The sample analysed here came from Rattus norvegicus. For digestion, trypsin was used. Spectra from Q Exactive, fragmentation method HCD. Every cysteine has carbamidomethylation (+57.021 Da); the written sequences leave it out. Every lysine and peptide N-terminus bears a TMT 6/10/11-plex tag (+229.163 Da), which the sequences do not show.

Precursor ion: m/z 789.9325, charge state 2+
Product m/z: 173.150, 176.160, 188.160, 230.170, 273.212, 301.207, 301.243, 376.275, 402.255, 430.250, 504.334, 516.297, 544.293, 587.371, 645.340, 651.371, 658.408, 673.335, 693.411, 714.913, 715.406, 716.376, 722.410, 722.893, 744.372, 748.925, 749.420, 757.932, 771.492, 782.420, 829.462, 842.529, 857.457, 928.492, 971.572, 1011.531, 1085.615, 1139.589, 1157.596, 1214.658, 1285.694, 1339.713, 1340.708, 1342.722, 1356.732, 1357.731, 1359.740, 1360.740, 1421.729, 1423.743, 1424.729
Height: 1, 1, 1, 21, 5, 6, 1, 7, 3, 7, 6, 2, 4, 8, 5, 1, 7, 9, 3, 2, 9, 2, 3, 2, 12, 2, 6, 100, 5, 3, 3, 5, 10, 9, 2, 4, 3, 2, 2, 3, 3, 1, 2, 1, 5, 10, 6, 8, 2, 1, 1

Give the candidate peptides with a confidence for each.
AENEALAM(+15.99)QK (very high, 99%)

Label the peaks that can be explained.
p-CH4SO²⁺ (757.932); intact tag (230.170); b5 (744.372); b6 (857.457); b7 (928.492); b4 (673.335); y3-CH4SO (587.371); y4-CH4SO (658.408); b2 (430.250); y1 (376.275); b1 (301.207); y2 (504.334); a4 (645.340); a1 (273.212); y6-CH4SO (842.529); y5-CH4SO (771.492); b3 (544.293); b8-CH4SO (1011.531); y8-CH4SO (1085.615); y4 (722.410); a6 (829.462); y9-CH4SO (1214.658); a2 (402.255); b9-CH4SO (1139.589); a3 (516.297); a5 (716.376); y7-CH4SO (971.572); y3 (651.371)

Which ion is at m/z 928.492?
m/z 928.492: b7, the first 7 residues (AENEALA), charge 1+.